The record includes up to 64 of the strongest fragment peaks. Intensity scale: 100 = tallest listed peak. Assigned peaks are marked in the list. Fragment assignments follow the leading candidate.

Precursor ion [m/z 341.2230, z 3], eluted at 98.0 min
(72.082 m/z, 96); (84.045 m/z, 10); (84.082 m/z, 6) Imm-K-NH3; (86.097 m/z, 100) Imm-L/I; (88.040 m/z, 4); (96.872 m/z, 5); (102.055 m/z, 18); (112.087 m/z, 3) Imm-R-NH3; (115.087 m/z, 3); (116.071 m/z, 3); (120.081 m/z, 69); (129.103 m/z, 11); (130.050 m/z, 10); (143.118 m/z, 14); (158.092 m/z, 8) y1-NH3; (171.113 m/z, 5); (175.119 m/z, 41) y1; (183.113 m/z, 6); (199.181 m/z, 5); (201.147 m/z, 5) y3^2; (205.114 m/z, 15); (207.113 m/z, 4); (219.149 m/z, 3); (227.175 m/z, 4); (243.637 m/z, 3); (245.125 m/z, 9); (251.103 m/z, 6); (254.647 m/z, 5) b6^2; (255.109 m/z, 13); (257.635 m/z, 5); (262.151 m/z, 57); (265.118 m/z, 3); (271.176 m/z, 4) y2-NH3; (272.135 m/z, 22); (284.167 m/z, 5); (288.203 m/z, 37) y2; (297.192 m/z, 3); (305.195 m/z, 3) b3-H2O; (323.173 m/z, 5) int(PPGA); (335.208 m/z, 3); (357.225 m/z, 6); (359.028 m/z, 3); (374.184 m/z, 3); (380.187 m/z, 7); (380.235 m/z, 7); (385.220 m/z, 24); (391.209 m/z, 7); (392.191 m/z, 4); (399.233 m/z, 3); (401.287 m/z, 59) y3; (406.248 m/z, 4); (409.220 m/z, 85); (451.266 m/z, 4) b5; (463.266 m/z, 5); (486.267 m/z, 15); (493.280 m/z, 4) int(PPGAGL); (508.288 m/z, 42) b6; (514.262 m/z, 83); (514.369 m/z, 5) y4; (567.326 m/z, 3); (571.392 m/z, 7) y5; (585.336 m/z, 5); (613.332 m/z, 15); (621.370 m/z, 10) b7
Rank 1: KPPGAGLLIR (prob. 0.99)
Modified residues: none | Precursor error: +2.7 ppm | Bond coverage: 5 of 9 | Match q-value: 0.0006 | Precursor neutral mass: 1020.647 Da | Order not fixed by the main ion series: K1-A5

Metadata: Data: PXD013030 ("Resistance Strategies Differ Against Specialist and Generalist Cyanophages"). Recorded for this sample: organism: Synechococcus; treatment: cyanophage infection. For digestion, trypsin was used. The mass spectrometer used was Q Exactive, with HCD as the fragmentation method.